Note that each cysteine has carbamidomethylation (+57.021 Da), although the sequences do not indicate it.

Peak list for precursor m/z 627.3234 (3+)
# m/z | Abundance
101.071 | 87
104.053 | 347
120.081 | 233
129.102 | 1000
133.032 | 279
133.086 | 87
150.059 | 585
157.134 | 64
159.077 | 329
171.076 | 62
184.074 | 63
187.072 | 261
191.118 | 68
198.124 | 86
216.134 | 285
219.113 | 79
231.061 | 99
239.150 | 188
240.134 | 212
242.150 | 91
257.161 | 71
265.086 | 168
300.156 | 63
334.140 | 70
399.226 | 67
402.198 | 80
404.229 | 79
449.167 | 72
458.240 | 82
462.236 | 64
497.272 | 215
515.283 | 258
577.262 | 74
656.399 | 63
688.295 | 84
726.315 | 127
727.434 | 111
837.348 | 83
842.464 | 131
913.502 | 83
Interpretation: DASKILVDALQKFADDM, 0.99
Mods: none | Molecular formula: C82H134N20O28S | Theoretical neutral mass: 1878.9397 Da | Precursor mass error: +4.6 ppm | Intensity explained: 67% | Cleavages seen: 9 of 16 | Protein: Renin receptor (ATP6AP2, O75787) | Order not shown by the fragments: D1-A2, S3-K4, L6-V7, L10-Q11, K12-D15
Explained peaks: 150.059 = y1; 265.086 = y2; 726.315 = y6; 577.262 = y10++; 187.072 = b2; 402.198 = b4; 515.283 = b5; 727.434 = b7; 842.464 = b8; 913.502 = b9; 837.348 = y7-NH3; 497.272 = b5-H2O; 159.077 = a2; 191.118 = internal FA-CO; 198.124 = internal SK-H2O; 216.134 = internal SK; 219.113 = internal FA; 231.061 = internal DD; 242.150 = internal LQ; 257.161 = internal QK; 300.156 = internal DAL; 334.140 = internal FAD; 399.226 = internal LVDA; 404.229 = internal QKF; 449.167 = internal FADD; 462.236 = internal KFAD; 101.071 = imm(Q); 104.053 = imm(M); 120.081 = imm(F)

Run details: The sample material stems from Homo sapiens. The sample: strain: EBV-transformed B-lymphoblastoid cell line; material: cells; medium: RPMI with 10% fetal calf serum; extract: HLA-DQ bound peptides, anti-DQ affinity purification and acid elution; method: nano-LC C18, Q Exactive data-dependent acquisition, positive mode. Peptide fragmentation: HCD.